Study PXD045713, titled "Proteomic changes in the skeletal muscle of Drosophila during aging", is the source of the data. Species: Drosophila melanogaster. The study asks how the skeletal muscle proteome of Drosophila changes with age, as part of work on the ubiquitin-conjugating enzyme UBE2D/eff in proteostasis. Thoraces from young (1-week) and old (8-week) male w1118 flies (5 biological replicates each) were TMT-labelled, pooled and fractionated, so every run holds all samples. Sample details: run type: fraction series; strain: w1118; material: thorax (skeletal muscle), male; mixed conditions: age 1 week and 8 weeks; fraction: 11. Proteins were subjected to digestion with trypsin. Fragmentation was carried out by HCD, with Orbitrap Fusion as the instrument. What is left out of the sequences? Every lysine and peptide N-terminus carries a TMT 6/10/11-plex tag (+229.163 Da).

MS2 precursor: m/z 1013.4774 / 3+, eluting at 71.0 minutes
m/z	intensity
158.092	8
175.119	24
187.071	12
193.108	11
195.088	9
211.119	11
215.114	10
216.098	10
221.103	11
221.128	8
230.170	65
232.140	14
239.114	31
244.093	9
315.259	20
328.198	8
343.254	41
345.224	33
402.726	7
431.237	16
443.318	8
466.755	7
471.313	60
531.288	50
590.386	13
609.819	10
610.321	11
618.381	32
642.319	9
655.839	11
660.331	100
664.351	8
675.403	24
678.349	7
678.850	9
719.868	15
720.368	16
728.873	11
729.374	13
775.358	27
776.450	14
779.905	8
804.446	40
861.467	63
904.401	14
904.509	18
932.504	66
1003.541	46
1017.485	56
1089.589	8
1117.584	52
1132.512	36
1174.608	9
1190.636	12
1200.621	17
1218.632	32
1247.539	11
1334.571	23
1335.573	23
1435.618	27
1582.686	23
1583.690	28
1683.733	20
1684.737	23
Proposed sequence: LQFGEGAANTHTFTSDDLEDEGEIGR
P(correct): 99%
PTMs: only the fixed ones | Monoisotopic mass: 3037.4104 Da | Mass error: -0.0 ppm | Explained intensity: 92% | Bonds covered: 24 of 25 | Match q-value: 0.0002 | Observed mass: 3037.410 Da
Interpreted peaks:
158.092	8	y1-NH3
175.119	24	y1
187.071	12	internal-GE
193.108	11	none
195.088	9	none
211.119	11	internal-TH-CO
215.114	10	y2-NH3
216.098	10	internal-NT
221.103	11	internal-TH-H2O
221.128	8	none
230.170	65	tag ion
232.140	14	y2
239.114	31	internal-TH
244.093	9	internal-GEG
315.259	20	a1
328.198	8	y3-NH3
343.254	41	b1
345.224	33	y3
402.726	7	none
431.237	16	none
443.318	8	a2
466.755	7	none
471.313	60	b2
531.288	50	y5
590.386	13	a3
609.819	10	none
610.321	11	none
618.381	32	b3
642.319	9	y6-H2O
655.839	11	none
660.331	100	y6
664.351	8	none
675.403	24	b4
678.349	7	b11 2+
678.850	9	b11 2+ isotope
719.868	15	b12-H2O 2+
720.368	16	b12-H2O 2+ isotope
728.873	11	b12 2+
729.374	13	b12 2+ isotope
775.358	27	y7
776.450	14	a5
779.905	8	none
804.446	40	b5
861.467	63	b6
904.401	14	y8
904.509	18	a7
932.504	66	b7
1003.541	46	b8
1017.485	56	y9
1089.589	8	a9
1117.584	52	b9
1132.512	36	y10
1174.608	9	none
1190.636	12	a10
1200.621	17	b10-H2O
1218.632	32	b10
1247.539	11	y11
1334.571	23	y12
1335.573	23	y12 isotope
1435.618	27	y13
1582.686	23	y14
1583.690	28	y14 isotope
1683.733	20	y15
1684.737	23	y15 isotope